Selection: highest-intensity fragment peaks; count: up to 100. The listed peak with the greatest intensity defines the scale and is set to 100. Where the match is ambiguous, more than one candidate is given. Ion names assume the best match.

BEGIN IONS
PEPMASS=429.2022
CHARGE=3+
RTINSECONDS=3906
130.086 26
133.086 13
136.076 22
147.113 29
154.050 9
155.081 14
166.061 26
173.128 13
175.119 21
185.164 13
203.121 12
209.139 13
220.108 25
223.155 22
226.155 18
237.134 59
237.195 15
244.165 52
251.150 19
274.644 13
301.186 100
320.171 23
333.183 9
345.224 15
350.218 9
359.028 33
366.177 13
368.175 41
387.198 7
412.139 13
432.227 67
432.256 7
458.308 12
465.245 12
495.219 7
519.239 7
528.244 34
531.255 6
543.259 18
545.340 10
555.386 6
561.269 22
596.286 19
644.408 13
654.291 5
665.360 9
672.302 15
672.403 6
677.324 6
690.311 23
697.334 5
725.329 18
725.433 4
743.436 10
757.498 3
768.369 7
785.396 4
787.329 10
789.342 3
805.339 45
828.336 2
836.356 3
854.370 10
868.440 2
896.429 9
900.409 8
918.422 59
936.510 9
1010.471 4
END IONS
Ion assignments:
- y1, 147.113
- y2, 244.165
- y3, 301.186
- y4, 432.227
- y5, 561.269
- y6, 690.311
- y7, 805.339
- y8, 918.422
- y9^2+, 528.244
- b3, 368.175
- b5, 596.286
- b6, 725.329
- b7, 854.370
- y1-NH3, 130.086
- y2-H2O, 226.155
- y5-H2O, 543.259
- y6-H2O, 672.302
- y7-H2O, 787.329
- y8-H2O, 900.409
- y9-H2O^2+, 519.239
- b7-H2O, 836.356
- a2, 203.121
- a6, 697.334
- internal GP, 155.081
- internal VH-CO, 209.139
- internal HI-CO, 223.155
- internal VH, 237.134
- internal HI, 251.150
- internal VHI, 350.218
- internal HID, 366.177
- internal VHID, 465.245
- internal HIDE, 495.219
Peptide call: MVHIDEEMGPK 0.99
Modified residues: none; Chemical formula: C54H88N14O18S2; Precursor mass error: +0.4 ppm; Matched intensity: 67%; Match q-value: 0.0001; Precursor neutral mass: 1284.585 Da

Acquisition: The origin of the sample is Mus musculus. Experimental condition: strain: AML12; material: hepatocyte cell line cells; genotype: doxycycline-inducible Uhrf2-BioID; treatment: doxycycline + MG-132; dose: doxycycline 10 ug/ml, MG-132 5 uM; medium: DMEM, 10% FBS, 1% penicillin/streptomycin, 50 uM biotin; extract: streptavidin pull-down of biotinylated proteins. The protease here was trypsin. Measurements were performed with Q Exactive HF as the instrument.